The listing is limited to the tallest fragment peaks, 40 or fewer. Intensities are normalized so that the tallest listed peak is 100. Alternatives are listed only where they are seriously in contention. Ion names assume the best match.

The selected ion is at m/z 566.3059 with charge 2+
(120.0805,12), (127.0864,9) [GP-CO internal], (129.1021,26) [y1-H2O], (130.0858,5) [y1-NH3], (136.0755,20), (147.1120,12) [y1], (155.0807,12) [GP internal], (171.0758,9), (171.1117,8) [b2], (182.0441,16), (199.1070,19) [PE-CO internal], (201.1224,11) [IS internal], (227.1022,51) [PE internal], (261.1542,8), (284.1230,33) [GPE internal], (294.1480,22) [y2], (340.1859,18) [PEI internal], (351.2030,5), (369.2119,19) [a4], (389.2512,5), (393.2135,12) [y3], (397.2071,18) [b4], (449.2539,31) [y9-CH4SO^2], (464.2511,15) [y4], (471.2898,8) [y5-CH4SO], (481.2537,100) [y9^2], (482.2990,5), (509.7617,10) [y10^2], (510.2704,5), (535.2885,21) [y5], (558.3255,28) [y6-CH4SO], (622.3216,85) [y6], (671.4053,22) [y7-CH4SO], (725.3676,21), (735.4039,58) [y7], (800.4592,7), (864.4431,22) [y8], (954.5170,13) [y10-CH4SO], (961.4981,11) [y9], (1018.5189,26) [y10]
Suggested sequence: IGPEISAAVM(ox)K
Conf.: 0.99
Modified residues: oxidation on M10
Formula: C49H86N12O16S
Calculated mass: 1130.6005 Da
Precursor error: -2.9 ppm
Explained intensity: 87%
Bond coverage: 10 of 10

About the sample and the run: The sample derives from Homo sapiens. For these spectra the fragmentation method was HCD.